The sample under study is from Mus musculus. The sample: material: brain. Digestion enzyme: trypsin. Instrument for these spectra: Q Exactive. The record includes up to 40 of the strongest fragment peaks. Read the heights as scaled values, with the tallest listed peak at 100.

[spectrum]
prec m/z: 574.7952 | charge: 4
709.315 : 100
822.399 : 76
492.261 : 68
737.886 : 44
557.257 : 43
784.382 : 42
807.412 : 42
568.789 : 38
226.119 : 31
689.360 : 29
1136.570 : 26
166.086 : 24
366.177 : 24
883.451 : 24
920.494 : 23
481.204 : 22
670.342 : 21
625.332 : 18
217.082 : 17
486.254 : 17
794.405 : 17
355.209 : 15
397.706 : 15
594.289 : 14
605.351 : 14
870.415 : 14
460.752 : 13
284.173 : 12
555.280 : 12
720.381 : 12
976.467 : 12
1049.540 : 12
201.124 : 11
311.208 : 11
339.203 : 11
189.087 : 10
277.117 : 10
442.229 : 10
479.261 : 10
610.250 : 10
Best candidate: VEHLDDLPGALSELSDLHAHK 0.99
Mods: none; Mass error: +0.9 ppm; Backbone bonds with an ion: 16 of 20; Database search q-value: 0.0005; Source protein: Hemoglobin subunit alpha (HBA, P01966); Taxon: Bos taurus
Peak identities:
  189.087 internal-SE-CO
  201.124 a2
  217.082 internal-SE
  226.119 internal-PGA
  284.173 y2
  339.203 internal-LPGA
  355.209 y3
  366.177 b3
  460.752 y8(2+)
  479.261 b4
  481.204 internal-HLDD
  555.280 internal-PGALSE
  568.789 y10(2+)
  594.289 b5
  605.351 y5
  625.332 y11(2+)
  689.360 y13(2+)
  709.315 b6
  720.381 y6
  737.886 y14(2+)
  794.405 a7
  807.412 y7
  822.399 b7
  920.494 y8
  976.467 b9
  1049.540 y9
  1136.570 y10